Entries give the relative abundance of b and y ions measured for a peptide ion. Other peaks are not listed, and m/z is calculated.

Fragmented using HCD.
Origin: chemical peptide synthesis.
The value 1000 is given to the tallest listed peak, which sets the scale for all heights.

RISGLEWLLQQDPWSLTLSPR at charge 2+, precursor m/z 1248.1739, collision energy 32
175.119=12 y1
272.172=19 y2
359.204=13 y3
573.336=12 y5
656.373=72 b6
842.452=15 b7
1012.534=10 b17(2+)
1056.584=1000 y9
1068.620=23 b9
1171.611=10 y10
1196.679=14 b10
1324.737=21 b11
1439.764=758 b12
1540.812=12 y13
1809.928=11 b15
1839.975=18 y15

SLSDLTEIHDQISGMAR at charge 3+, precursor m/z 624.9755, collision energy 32
175.119=56 y1
201.123=384 b2
246.156=29 y2
288.155=56 b3
377.197=11 y3
403.182=50 b4
434.218=66 y4
507.743=335 y9(2+)
516.266=7 b5
521.250=210 y5
556.267=8 b10(2+)
564.285=189 y10(2+)
617.314=5 b6
620.296=30 b11(2+)
628.806=102 y11(2+)
634.334=87 y6
679.330=427 y12(2+)
735.872=292 y13(2+)
762.393=166 y7
793.386=183 y14(2+)
836.902=1000 y15(2+)
877.420=333 y8
1014.479=495 y9
1127.563=142 y10
1239.585=14 b11
1256.605=75 y11
1357.653=46 y12

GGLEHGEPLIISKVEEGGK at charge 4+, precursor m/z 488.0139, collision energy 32
115.050=79 b2
147.113=153 y1
204.134=62 y2
228.134=55 b3
261.156=163 y3
340.654=19 b7(2+)
353.873=19 y10(3+)
357.177=16 b4
373.706=213 y7(2+)
389.180=461 b8(2+)
390.198=169 y4
417.222=708 y8(2+)
423.919=170 y12(3+)
445.722=102 b9(2+)
473.764=911 y9(2+)
494.236=115 b5
519.241=277 y5
530.306=707 y10(2+)
531.626=82 y15(3+)
551.257=111 b6
574.640=42 y16(3+)
586.848=97 y11(2+)
612.335=66 y17(3+)
618.309=631 y6
631.342=41 y18(3+)
635.374=136 y12(2+)
680.300=742 b7
728.406=51 y14(2+)
746.404=232 y7
777.353=159 b8
833.436=1000 y8
890.437=476 b9
946.510=244 y18(2+)
946.520=244 y9
1003.521=50 b10
1059.604=56 y10

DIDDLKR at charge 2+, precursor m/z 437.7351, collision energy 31
175.119=141 y1
229.118=125 b2
266.166=27 y4(2+)
303.214=54 y2
323.680=120 y5(2+)
344.145=28 b3
380.222=94 y6(2+)
416.298=204 y3
459.172=22 b4
531.325=226 y4
572.256=1 b5
646.352=1000 y5
759.436=8 y6

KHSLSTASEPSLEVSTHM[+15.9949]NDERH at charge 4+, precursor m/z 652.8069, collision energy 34
156.077=1000 y1
186.087=16 y4(3+)
266.161=56 b2
312.178=26 y2
353.193=45 b3
441.220=161 y3
466.277=27 b4
471.238=25 b9(2+)
477.696=28 y7(2+)
495.225=20 y12(3+)
528.220=17 y8(2+)
553.309=18 b5
556.247=23 y4
556.586=32 y14(3+)
571.736=52 y9(2+)
621.270=37 y10(2+)
670.290=76 y5
685.791=47 y11(2+)
725.394=50 b7
742.333=35 y12(2+)
766.350=26 b21(3+)
785.849=49 y13(2+)
812.426=45 b8
817.326=45 y6
827.375=23 y22(3+)
834.376=57 y14(2+)
941.469=64 b9
954.385=31 y7
1055.432=23 y8
1142.464=45 y9

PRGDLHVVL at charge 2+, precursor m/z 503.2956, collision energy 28
132.102=6 y1
231.170=65 y2
254.161=5 b2
330.239=9 y3
338.680=1000 b6(2+)
388.214=841 b7(2+)
426.210=62 b4
437.748=314 b8(2+)
467.298=5 y4
539.294=71 b5
580.382=10 y5
676.353=266 b6
775.421=109 b7

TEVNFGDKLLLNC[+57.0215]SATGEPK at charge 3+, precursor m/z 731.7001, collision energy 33
147.113=106 y1
231.098=1000 b2
244.166=662 y2
330.166=114 b3
373.208=16 y3
430.230=117 y4
444.209=60 b4
531.277=165 y5
591.277=22 b5
602.314=146 y6
689.346=188 y7
715.887=55 y13(2+)
801.911=94 y15(2+)
849.377=212 y8
875.446=141 y16(2+)
891.421=28 b8
932.467=182 y17(2+)
963.420=361 y9
982.001=138 y18(2+)
1004.505=97 b9
1076.504=251 y10
1117.589=68 b10
1189.588=222 y11
1302.672=83 y12

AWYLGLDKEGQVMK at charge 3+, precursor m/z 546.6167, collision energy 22
147.113=11 y1
258.124=288 b2
278.153=10 y2
377.222=4 y3
410.223=5 y7(2+)
421.187=50 b3
467.737=8 y8(2+)
524.279=20 y9(2+)
534.271=12 b4
538.774=5 b9(2+)
552.790=160 y10(2+)
562.302=13 y5
591.293=2 b5
609.332=170 y11(2+)
631.314=2 b11(2+)
690.863=1000 y12(2+)
704.377=5 b6
746.369=4 b13(2+)
783.903=61 y13(2+)
819.439=6 y7
934.466=4 y8
1104.572=8 y10

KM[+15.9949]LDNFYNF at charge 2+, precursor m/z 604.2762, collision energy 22
166.086=417 y1
276.138=41 b2
280.129=757 y2
309.649=5 b5(2+)
383.184=72 b6(2+)
389.222=63 b3
443.193=118 y3
464.715=158 b7(2+)
504.249=63 b4
521.737=208 b8(2+)
590.261=31 y4
618.292=179 b5
704.304=13 y5
765.360=1000 b6
819.331=5 y6
928.423=938 b7
932.415=11 y7
1042.466=406 b8

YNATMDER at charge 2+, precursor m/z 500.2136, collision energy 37
175.119=281 y1
278.114=303 b2
304.162=1000 y2
326.142=8 y5(2+)
349.151=45 b3
419.188=105 y3
550.229=228 y4
651.277=277 y5
722.314=536 y6
836.357=252 y7

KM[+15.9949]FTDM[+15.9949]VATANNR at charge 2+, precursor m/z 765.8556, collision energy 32
175.119=219 y1
276.138=289 b2
289.162=86 y2
403.205=74 y3
474.242=356 y4
575.290=705 y5
639.281=264 b5
646.327=1000 y6
745.395=357 y7
892.431=490 y8
1007.457=343 y9
1108.505=329 y10
1255.574=406 y11

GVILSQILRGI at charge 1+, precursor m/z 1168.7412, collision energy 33
157.097=30 b2
270.181=997 b3
345.224=168 y3
383.265=585 b4
458.309=211 y4
470.297=358 b5
571.393=144 y5
598.356=624 b6
699.451=137 y6
711.440=683 b7
786.483=137 y7
824.524=182 b8
899.567=104 y8
980.625=1000 b9
1012.651=41 y9
1037.647=182 b10

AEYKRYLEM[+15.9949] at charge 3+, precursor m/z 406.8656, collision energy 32
166.053=1000 y1
201.087=911 b2
295.096=82 y2
324.677=50 b5(2+)
406.208=76 b6(2+)
428.223=73 y6(2+)
462.751=116 b7(2+)
492.245=51 b4
509.755=329 y7(2+)
527.272=128 b8(2+)
574.276=49 y8(2+)
648.346=46 b5
727.344=117 y5
811.410=77 b6
855.439=138 y6

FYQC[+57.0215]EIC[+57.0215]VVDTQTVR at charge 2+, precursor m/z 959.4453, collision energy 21
175.119=133 y1
274.187=33 y2
311.139=102 b2
375.235=148 y3
439.198=217 b3
503.294=104 y4
599.228=135 b4
604.341=224 y5
719.368=689 y6
728.271=236 b5
740.350=60 y12(2+)
804.379=705 y13(2+)
818.437=614 y7
841.355=517 b6
885.911=93 y14(2+)
917.505=274 y8
1001.386=128 b7
1077.536=1000 y9
1100.454=282 b8
1190.620=364 y10
1199.522=279 b9
1314.549=50 b10
1319.662=199 y11
1415.597=36 b11
1479.693=372 y12
1607.752=37 y13
1644.703=35 b13
1743.772=36 b14